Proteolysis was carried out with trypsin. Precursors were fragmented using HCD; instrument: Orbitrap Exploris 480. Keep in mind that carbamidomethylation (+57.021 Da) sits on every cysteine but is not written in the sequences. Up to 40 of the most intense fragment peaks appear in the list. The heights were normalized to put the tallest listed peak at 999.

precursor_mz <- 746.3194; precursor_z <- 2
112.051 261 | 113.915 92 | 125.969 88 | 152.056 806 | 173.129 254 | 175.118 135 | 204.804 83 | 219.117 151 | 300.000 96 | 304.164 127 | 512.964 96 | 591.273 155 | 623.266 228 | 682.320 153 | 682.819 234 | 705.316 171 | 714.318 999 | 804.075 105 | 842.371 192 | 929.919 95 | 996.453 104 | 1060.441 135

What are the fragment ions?
714.32 prec-CH4SO^2
623.27 y11^2
842.37 y7
705.32 y6
591.27 y5
219.12 a2
1060.44 y9
175.12 y1
304.16 y2
996.45 y9-CH4SO

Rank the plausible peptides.
M[Oxidation]VGQAM[Oxidation]HNASEER - 0.99

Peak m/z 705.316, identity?
m/z 705.316 represents y6, namely the last 6 residues (NASEER), charge 1+.

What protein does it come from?
Methylated-DNA--protein-cysteine methyltransferase (ogt_2, A0A6N2XCX7, Bacteroides intestinalis), residues 40 to 52 (other genes whose proteins hold it: 3).

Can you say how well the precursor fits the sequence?
From the calculated m/z, 746.3194, an error of 0.0 ppm follows.

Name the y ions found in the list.
y1, y2, y5, y6, y7, y9 and y11.